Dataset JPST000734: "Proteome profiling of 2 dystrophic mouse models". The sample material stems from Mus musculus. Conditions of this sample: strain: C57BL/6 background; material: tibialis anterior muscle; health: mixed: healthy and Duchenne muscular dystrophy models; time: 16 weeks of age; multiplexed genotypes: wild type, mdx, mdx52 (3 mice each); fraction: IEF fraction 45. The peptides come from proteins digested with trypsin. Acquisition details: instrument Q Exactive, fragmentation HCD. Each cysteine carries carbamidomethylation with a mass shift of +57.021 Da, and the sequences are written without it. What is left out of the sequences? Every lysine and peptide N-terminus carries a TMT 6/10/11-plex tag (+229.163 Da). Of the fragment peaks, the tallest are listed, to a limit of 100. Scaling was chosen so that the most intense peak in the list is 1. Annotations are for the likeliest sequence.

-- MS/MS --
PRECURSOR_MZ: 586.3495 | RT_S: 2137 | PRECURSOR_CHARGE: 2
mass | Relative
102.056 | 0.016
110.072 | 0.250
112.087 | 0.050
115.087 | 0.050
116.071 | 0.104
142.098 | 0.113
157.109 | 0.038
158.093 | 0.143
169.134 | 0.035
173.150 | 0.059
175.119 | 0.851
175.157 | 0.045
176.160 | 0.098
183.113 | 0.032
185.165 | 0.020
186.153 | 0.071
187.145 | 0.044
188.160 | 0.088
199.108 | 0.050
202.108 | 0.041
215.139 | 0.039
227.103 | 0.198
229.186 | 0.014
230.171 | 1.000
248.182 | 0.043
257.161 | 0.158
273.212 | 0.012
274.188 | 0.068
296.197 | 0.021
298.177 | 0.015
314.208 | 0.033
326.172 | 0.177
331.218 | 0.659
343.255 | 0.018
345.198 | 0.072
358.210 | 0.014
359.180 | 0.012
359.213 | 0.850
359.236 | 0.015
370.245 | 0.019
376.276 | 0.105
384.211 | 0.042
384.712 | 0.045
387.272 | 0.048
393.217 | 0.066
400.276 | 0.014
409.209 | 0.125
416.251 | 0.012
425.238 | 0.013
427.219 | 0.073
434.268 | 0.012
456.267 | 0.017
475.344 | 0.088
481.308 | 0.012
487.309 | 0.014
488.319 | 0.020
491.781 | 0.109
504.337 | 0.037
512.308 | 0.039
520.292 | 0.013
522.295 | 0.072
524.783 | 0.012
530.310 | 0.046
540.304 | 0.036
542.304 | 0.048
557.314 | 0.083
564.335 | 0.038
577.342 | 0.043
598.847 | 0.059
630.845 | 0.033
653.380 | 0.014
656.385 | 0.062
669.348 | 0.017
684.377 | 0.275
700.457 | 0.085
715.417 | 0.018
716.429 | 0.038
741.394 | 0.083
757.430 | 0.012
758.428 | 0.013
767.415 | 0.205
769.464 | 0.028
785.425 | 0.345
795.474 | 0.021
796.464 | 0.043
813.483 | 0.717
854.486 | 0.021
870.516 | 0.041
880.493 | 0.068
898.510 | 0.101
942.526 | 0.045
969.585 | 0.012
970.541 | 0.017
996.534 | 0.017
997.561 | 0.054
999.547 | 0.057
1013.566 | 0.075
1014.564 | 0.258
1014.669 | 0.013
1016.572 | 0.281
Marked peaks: intact tag 230.171; y1 175.119; b1 359.213; y7 813.483; a1 331.218; b5 785.425; b4 684.377; b5-H2O 767.415; int PE 227.103; int PEV 326.172; y2-NH3 257.161; y1-NH3 158.093; b6 898.510; a3 557.314; int PEVT 427.219; y2 274.188; b6-H2O 880.493; a4 656.385; imm. R-NH3 112.087; int PE-CO 199.108; y3 387.272; int TI-CO 187.145; y7-NH3 796.464; precursor-H2O²⁺ 577.342; a6 870.516; int TI 215.139; y6 716.429; y1-H2O 157.109; int PEVTI 540.304; int VTI 314.208; int VTI-H2O 296.197; y7-H2O 795.474; y4 488.319; y3-NH3 370.245; b2 456.267; imm. E 102.056; a5 757.430
Ranking:
1) EPEVTIVR, high, 99%
PTMs: only the fixed ones
Chemical formula: C49[13C]4H91N12[15N]O16
Share of listed intensity explained: 66%
Residues whose order the peaks leave open: E3-V4